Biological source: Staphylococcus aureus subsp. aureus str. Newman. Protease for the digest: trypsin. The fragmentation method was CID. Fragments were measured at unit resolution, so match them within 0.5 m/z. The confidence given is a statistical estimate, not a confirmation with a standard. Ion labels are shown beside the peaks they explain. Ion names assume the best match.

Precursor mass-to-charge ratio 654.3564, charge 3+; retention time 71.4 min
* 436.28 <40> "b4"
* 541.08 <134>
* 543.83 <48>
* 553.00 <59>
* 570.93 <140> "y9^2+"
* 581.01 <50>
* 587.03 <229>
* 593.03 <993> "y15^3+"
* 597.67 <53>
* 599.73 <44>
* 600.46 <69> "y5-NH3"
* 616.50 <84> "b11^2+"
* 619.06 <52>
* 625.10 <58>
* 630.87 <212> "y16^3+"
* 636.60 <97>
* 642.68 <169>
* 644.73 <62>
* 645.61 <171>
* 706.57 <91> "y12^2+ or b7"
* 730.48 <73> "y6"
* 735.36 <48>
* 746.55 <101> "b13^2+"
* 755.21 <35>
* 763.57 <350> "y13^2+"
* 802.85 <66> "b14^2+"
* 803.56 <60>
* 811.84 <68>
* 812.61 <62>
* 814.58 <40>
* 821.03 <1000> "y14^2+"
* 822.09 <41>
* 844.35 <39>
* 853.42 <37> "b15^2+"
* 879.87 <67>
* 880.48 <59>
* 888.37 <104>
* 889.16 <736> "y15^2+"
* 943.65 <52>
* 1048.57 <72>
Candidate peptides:
1. ALK[+8.0142]DNGVDR[+10.0083]EDLFITTK[+8.0142] [firm]
Modified residues: a heavy SILAC label on K3, a heavy SILAC label on R9 and a heavy SILAC label on K17
Chemical formula: C66[13C]18H139N15[15N]8O29
Calculated mass: 1960.0476 Da
Matched intensity: 67%
Bonds covered: 9 of 16
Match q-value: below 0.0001
Protein match: Aldo/keto reductase family protein (NWMN_0672, A0A0H3K7I4)
Location: 59-75
Taxon: Staphylococcus aureus